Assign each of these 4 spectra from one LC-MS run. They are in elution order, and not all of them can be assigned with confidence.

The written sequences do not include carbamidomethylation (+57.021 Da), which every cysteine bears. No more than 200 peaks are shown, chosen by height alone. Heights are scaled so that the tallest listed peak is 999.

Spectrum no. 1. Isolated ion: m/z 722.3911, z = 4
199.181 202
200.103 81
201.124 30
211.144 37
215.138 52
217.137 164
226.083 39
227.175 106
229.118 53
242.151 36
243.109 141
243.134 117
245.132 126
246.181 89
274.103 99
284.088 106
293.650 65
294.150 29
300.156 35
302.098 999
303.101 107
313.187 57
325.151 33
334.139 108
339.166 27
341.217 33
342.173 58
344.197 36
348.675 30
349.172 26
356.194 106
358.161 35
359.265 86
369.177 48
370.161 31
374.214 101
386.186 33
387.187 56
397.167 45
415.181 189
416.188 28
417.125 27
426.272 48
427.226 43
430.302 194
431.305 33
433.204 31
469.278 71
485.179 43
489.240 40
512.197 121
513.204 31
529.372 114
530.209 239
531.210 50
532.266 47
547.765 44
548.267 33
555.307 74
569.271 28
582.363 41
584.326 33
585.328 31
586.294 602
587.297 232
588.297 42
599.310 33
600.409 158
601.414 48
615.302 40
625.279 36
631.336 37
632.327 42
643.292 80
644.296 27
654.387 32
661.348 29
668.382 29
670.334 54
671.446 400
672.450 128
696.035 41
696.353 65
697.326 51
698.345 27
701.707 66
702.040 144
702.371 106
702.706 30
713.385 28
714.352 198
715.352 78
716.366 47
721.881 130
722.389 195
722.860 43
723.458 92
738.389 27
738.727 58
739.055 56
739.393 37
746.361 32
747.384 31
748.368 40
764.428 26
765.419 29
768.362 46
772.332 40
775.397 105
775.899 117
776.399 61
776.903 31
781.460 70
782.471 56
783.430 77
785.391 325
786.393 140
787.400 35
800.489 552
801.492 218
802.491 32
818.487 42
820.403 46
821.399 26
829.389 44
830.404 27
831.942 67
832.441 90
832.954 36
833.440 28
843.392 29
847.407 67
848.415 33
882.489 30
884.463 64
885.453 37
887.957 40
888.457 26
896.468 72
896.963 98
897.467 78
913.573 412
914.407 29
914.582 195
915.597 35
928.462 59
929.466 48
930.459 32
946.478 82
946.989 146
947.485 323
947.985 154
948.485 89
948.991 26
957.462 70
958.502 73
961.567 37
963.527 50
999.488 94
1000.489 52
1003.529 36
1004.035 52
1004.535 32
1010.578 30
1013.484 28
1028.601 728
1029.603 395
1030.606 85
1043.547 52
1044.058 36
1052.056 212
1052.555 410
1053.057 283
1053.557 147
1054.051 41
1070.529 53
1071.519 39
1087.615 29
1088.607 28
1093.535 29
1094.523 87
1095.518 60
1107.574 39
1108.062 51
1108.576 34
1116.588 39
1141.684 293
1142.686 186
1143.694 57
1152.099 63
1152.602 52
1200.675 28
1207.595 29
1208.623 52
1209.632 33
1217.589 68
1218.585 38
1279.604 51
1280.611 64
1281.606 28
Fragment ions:
- 199.181: a2
- 227.175: b2
- 341.217: b3
- 469.278: b4
- 547.765: y9++
- 548.267: y9++ iso1
- 582.363: b5
- 702.040: y18+++
- 702.371: y18+++ iso1
- 702.706: y18+++ iso2
- 716.366: y12-H2O++
- 764.428: b7-NH3
- 775.899: y13++
- 776.399: y13++ iso1
- 776.903: y13++ iso2
- 781.460: b7
- 782.471: b7 iso1
- 820.403: y7
- 832.441: y14++
- 887.957: y15-H2O++
- 888.457: y15-H2O++ iso1
- 896.963: y15++
- 897.467: y15++ iso1
- 947.485: y16++
- 947.985: y16++ iso1
- 948.485: y16++ iso2
- 948.991: y16++ iso3
- 957.462: y8
- 1004.035: y17++
- 1004.535: y17++ iso1
- 1043.547: y18-H2O++
- 1052.555: y18++
- 1053.057: y18++ iso1
- 1053.557: y18++ iso2
- 1054.051: y18++ iso3
- 1094.523: y9
- 1095.518: y9 iso1
- 1107.574: y19-H2O++
- 1108.062: y19-NH3++
- 1116.588: y19++
- 1152.099: y20++
- 1152.602: y20++ iso1
- 1207.595: y10
- 1208.623: y21++
Possible peptides:
1) IINQLAQPLTEITQ(+0.98)LIHHNMSALER via the M+2 peak (prob. 70%)
2) IINQLAQ(+0.98)PLTEITQLIHHNMSALER via the M+2 peak (prob. 10%)
3) IINQLAQPLTEITQLIHHNMSALER via the M+3 peak (prob. 5%)
Source protein: DUF8206 domain-containing protein (PSYICH_LOCUS11019, A0A9P0CYN2)

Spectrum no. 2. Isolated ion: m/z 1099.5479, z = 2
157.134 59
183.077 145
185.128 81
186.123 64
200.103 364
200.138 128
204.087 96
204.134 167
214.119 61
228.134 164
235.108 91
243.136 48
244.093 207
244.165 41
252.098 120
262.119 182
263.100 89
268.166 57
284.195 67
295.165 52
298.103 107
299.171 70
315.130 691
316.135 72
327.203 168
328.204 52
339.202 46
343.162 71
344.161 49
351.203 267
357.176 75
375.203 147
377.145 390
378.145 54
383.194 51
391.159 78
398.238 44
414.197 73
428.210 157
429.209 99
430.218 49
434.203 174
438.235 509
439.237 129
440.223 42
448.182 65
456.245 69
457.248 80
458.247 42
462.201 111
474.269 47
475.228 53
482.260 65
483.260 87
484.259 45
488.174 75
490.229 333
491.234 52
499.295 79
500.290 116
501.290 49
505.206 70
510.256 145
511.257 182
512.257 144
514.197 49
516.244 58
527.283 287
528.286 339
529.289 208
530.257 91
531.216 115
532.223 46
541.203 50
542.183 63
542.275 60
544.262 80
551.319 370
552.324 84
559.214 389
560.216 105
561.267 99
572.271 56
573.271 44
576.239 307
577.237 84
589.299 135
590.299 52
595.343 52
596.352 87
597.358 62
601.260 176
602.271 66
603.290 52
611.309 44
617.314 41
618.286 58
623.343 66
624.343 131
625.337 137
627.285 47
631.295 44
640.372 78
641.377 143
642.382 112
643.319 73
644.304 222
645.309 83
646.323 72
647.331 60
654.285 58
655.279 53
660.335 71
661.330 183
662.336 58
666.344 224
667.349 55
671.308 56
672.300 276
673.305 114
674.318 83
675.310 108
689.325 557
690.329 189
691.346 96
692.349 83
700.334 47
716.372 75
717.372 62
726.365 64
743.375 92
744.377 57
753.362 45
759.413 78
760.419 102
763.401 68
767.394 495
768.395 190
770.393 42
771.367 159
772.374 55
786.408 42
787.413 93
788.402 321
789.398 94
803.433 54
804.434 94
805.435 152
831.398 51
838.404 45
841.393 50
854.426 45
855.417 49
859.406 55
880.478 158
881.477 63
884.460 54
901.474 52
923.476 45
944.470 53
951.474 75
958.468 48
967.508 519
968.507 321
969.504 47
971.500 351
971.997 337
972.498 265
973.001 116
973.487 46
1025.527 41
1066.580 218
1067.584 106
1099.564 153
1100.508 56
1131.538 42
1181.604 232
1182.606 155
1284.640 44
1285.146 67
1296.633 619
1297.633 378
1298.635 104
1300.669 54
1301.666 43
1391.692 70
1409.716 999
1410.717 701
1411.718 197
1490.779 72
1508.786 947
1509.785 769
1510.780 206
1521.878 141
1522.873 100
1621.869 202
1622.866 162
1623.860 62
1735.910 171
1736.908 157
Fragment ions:
- 183.077: b2-NH3
- 186.123: y2-H2O
- 200.103: b2
- 200.138: internal NI-CO
- 204.134: y2
- 228.134: internal NI
- 235.108: internal SF
- 244.093: internal QD
- 262.119: internal FN
- 263.100: internal DF
- 298.103: b3-NH3
- 315.130: b3
- 316.135: b3 iso1
- 327.203: internal NIV
- 328.204: internal NIV iso1
- 351.203: y3
- 375.203: internal FNI
- 377.145: internal DFN
- 378.145: internal DFN iso1
- 391.159: internal QDF
- 434.203: a4
- 438.235: y4
- 439.237: y4 iso1
- 462.201: b4
- 474.269: internal FNIV
- 490.229: internal DFNI
- 491.234: internal DFNI iso1
- 505.206: internal QDFN
- 551.319: y5
- 552.324: y5 iso1
- 559.214: b5-NH3
- 560.216: b5-NH3 iso1
- 576.239: b5
- 577.237: b5 iso1
- 661.330: a6
- 662.336: a6 iso1
- 666.344: y6
- 667.349: y6 iso1
- 672.300: b6-NH3
- 673.305: b6-NH3 iso1
- 689.325: b6
- 690.329: b6 iso1
- 767.394: y7
- 768.395: y7 iso1
- 771.367: b7-NH3
- 772.374: b7-NH3 iso1
- 788.402: b7
- 789.398: b7 iso1
- 880.478: y8
- 881.477: y8 iso1
- 884.460: b8-NH3
- 901.474: b8
- 967.508: y9
- 968.507: y9 iso1
- 969.504: y9 iso2
- 1066.580: y10
- 1067.584: y10 iso1
- 1131.538: b10
- 1181.604: y11
- 1182.606: y11 iso1
- 1296.633: y12
- 1297.633: y12 iso1
- 1298.635: y12 iso2
- 1409.716: y13
- 1410.717: y13 iso1
- 1411.718: y13 iso2
- 1490.779: y14-H2O
- 1508.786: y14
- 1509.785: y14 iso1
- 1510.780: y14 iso2
- 1621.869: y15
- 1622.866: y15 iso1
- 1623.860: y15 iso2
- 1735.910: y16
- 1736.908: y16 iso1
Possible peptides:
1) AQDFNIVLDDVSITDLSFGK via the M+1 peak (prob. 90%)
Mods: none
Intensity explained: 61%
Bonds covered: 17 of 19
Source protein: Prohibitin (PSYICH_LOCUS3127, A0A9P0CH14)
Stretches of unproven order: A1-Q2, G19-K20

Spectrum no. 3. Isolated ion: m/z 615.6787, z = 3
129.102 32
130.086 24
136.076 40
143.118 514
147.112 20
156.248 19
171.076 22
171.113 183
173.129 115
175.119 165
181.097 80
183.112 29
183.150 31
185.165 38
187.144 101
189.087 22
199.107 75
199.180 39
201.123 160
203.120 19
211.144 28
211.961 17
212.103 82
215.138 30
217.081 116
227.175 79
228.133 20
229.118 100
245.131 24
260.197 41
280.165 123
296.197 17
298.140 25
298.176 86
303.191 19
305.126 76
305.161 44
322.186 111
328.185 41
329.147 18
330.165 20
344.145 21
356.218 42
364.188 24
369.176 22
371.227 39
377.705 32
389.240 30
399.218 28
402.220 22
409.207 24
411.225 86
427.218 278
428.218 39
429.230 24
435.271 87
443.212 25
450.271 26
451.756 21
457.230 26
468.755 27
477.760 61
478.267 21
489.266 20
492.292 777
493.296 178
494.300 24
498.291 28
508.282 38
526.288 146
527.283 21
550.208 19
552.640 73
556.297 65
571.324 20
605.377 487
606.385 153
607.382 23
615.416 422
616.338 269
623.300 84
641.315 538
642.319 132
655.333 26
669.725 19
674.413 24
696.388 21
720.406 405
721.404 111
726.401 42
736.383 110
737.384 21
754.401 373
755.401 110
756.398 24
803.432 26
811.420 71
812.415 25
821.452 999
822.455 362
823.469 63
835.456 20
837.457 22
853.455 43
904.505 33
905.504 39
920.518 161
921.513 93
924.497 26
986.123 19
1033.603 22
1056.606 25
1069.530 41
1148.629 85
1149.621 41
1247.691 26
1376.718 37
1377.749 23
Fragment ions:
- 143.118: a2
- 171.113: b2
- 173.129: internal TV-CO
- 175.119: y1
- 181.097: internal PT-H2O
- 183.112: internal TV-H2O
- 183.150: internal IP-CO
- 189.087: internal TD-CO
- 199.107: internal PT
- 201.123: internal TV
- 211.144: internal IP
- 217.081: internal TD
- 229.118: internal VE
- 280.165: internal PTV-H2O
- 298.176: internal PTV
- 303.191: y5++
- 305.161: y2-NH3
- 322.186: y2
- 328.185: internal VEV
- 330.165: internal TVE
- 344.145: internal EVD
- 402.220: y7-H2O++
- 411.225: y7++
- 427.218: internal PTVE
- 428.218: internal PTVE iso1
- 429.230: internal TVEV
- 435.271: y3
- 443.212: internal VEVD
- 450.271: b5-H2O
- 451.756: y8-H2O++
- 457.230: internal EVDL
- 492.292: y4
- 493.296: y4 iso1
- 494.300: y4 iso2
- 526.288: y14+++
- 605.377: y5
- 606.385: y5 iso1
- 641.315: internal PTVEVD
- 642.319: internal PTVEVD iso1
- 696.388: b7
- 720.406: y6
- 721.404: y6 iso1
- 803.432: y7-H2O
- 811.420: b8
- 821.452: y7
- 822.455: y7 iso1
- 837.457: y15++
- 920.518: y8
- 921.513: y8 iso1
- 924.497: b9
- 1033.603: y9
- 1148.629: y10
- 1247.691: y11
Possible peptides:
1) GIPTVEVDLVTDLGLFR via the M+1 peak (prob. 99%)
Mods: none
Intensity explained: 69%
Bonds covered: 13 of 16
Source protein: Enolase (PSYICH_LOCUS12125, A0A9P0D6B8)
Stretches of unproven order: G1-I2, T4-E6

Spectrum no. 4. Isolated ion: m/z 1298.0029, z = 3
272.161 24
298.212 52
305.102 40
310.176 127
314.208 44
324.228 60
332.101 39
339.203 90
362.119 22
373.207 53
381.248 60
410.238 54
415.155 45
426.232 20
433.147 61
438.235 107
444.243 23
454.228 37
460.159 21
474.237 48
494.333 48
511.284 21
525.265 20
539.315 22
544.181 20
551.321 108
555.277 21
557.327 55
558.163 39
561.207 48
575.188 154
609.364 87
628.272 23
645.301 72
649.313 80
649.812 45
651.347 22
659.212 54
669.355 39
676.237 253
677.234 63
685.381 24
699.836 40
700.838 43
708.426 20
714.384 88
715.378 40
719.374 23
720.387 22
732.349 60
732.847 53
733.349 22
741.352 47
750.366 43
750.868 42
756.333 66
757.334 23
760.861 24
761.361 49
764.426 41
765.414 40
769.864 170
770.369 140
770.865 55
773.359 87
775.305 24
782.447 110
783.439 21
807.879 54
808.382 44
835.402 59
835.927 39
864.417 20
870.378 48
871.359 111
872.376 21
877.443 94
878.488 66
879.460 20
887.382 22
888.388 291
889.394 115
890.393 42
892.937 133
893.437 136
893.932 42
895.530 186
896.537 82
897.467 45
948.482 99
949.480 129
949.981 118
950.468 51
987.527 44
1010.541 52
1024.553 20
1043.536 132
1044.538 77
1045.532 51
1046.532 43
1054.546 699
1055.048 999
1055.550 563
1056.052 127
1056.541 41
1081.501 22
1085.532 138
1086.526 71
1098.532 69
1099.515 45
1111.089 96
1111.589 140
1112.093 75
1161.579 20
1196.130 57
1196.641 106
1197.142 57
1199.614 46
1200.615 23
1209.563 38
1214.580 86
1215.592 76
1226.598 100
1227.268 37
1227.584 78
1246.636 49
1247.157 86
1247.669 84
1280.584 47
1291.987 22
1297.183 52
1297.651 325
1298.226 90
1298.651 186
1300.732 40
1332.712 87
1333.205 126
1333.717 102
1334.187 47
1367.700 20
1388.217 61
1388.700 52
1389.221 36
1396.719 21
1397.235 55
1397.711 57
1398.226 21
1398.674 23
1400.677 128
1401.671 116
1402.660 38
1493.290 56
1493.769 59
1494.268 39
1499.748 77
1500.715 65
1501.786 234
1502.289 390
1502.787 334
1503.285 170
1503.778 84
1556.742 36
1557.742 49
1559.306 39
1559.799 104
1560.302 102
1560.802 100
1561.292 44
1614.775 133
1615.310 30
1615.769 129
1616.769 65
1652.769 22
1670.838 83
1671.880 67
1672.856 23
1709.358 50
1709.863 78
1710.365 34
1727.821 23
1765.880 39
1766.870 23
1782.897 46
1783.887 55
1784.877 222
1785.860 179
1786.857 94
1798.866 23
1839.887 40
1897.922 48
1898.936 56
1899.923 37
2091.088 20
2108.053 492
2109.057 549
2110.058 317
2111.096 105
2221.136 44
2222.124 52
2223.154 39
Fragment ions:
- 272.161: internal TGL
- 310.176: y2
- 314.208: b3
- 324.228: internal LIP
- 332.101: internal CGN
- 339.203: internal PLQ
- 373.207: internal TTGL
- 381.248: internal GLIP
- 410.238: internal PLQA
- 415.155: internal GNQD
- 433.147: internal TCGN
- 438.235: y3
- 454.228: internal QDPL
- 460.159: internal CGNQ
- 474.237: b4
- 494.333: internal PLLGI
- 511.284: internal PLQAT
- 551.321: y4
- 609.364: internal PLLGID
- 628.272: b6-NH3
- 645.301: b6
- 700.838: y10++
- 714.384: y5
- 741.352: y11-H2O++
- 750.366: y11++
- 750.868: y11++ iso1
- 756.333: b7-NH3
- 757.334: b7-NH3 iso1
- 773.359: b7
- 807.879: y12++
- 808.382: y12++ iso1
- 864.417: y13++
- 870.378: b8-H2O
- 871.359: b8-NH3
- 877.443: y6
- 888.388: b8
- 889.394: b8 iso1
- 890.393: b8 iso2
- 892.937: y14++
- 893.437: y14++ iso1
- 893.932: y14++ iso2
- 948.482: y7
- 949.480: y15++
- 949.981: y15++ iso1
- 1054.546: y17++
- 1055.048: y17++ iso1
- 1055.550: y17++ iso2
- 1056.052: y17++ iso3
- 1081.501: b10-NH3
- 1085.532: y8
- 1086.526: y8 iso1
- 1098.532: b10
- 1111.089: y18++
- 1111.589: y18++ iso1
- 1112.093: y18++ iso2
- 1196.130: y20++
- 1196.641: y20++ iso1
- 1197.142: y20++ iso2
- 1209.563: b11-NH3
- 1214.580: y9
- 1215.592: y9 iso1
- 1226.598: b11
- 1280.584: b12-NH3
- 1332.712: y23++
- 1333.205: y23++ iso1
- 1333.717: y23++ iso2
- 1388.217: y24-NH3++
- 1396.719: y24++
- 1398.674: b13
- 1400.677: y10
- 1401.671: y10 iso1
- 1493.290: y26-NH3++
- 1499.748: y11
- 1501.786: y26++
- 1502.289: y26++ iso1
- 1502.787: y26++ iso2
- 1503.285: y26++ iso3
- 1556.742: b15
- 1557.742: b15 iso1
- 1559.306: y27++
- 1559.799: y27++ iso1
- 1560.302: y27++ iso2
- 1560.802: y27++ iso3
- 1614.775: y12
- 1615.769: y12 iso1
- 1616.769: y12 iso2
- 1652.769: b16-NH3
- 1671.880: y29-NH3++
- 1727.821: y13
- 1765.880: b17-NH3
- 1766.870: b17-NH3 iso1
- 1782.897: b17
- 1783.887: b17 iso1
- 1784.877: y14
- 1897.922: y15
- 1898.936: y15 iso1
- 2091.088: y17-NH3
- 2108.053: y17
- 2109.057: y17 iso1
- 2110.058: y17 iso2
- 2221.136: y18
- 2222.124: y18 iso1
Possible peptides:
1) IVTCGNQDPLQATTGLIPLLGIDVWEHAYYLQYK via the M+2 peak (prob. 98%)
Mods: only the fixed ones
Intensity explained: 67%
Bonds covered: 26 of 33
Source protein: Superoxide dismutase (PSYICH_LOCUS7452, A0A9P0CQ10)
Stretches of unproven order: I1-T3, G5-N6, P9-L10, A12-T13, P18-L19, Y33-K34

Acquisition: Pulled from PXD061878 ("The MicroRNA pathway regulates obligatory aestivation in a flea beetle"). Taxon: Psylliodes chrysocephalus. The study asks whether the microRNA pathway regulates obligatory summer dormancy (aestivation) in the cabbage stem flea beetle. Female adults fed dsRNA against Dicer-1 and Drosha, or control dsRNA against GFP, were sampled before aestivation (5 days) and during aestivation (15 days), with controls also at 30 days. Whole-body proteomes were compared by label-free quantification. Sample details: material: whole body, adult females (pool of 4). Enzyme: trypsin. Acquired on Q Exactive with HCD.